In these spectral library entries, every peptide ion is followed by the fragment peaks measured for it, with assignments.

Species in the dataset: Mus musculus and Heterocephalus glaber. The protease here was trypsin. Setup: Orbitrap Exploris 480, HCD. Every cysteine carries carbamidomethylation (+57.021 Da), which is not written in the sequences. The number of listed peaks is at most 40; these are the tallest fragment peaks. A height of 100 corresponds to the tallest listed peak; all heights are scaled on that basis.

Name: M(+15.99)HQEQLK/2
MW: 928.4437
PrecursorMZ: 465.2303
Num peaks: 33
110.072 13 immonium H
123.043 9
129.103 38 y1-H2O
130.087 20 y1-NH3
143.118 16
147.113 30 y1
171.113 9
175.119 9
193.109 13
221.103 27 b2-CH4SO
227.945 100
260.197 14 y2
261.989 8
285.102 24 b2
296.783 10
391.714 39 y6 2+
396.701 11
413.159 10 b3
416.208 11
419.220 9
424.716 43
433.229 56 precursor-CH4SO 2+
456.722 11 precursor-NH3 2+
517.305 15 y4
542.205 11 b4
590.315 12
627.343 17 y5-H2O
628.336 26 y5-NH3
645.353 50 y5
661.350 32
670.255 15 b5
760.415 19
782.420 22 y6
Probability: 0.99

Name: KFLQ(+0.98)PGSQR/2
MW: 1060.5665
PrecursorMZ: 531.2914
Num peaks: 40
120.081 3 immonium F
129.102 52
143.119 4
175.119 7 y1
197.164 4
205.064 3
213.123 4
215.139 4 int(LQ(+0.98)-CO)
227.944 9
231.150 8
233.165 4 int(FL-CO)
243.135 4 int(LQ(+0.98))
258.161 6 b2-H2O
259.144 5 b2-NH3
261.160 4 int(FL)
272.646 3 y5 2+
276.102 3
276.172 6 b2
345.225 3
371.246 5 b3-H2O
389.255 6 b3
390.206 4 y3
447.231 4 y4
484.254 3
490.301 3 a4
500.288 4 b4-H2O
516.776 15
518.296 5 b4
522.780 5 precursor-NH3 2+
527.257 11 y5-NH3
544.284 100 y5
588.307 3
606.319 5
655.318 7 y6-H2O
673.327 31 y6
786.411 73 y7
818.402 7
933.479 61 y8
943.465 3
1032.543 10
Probability: 0.99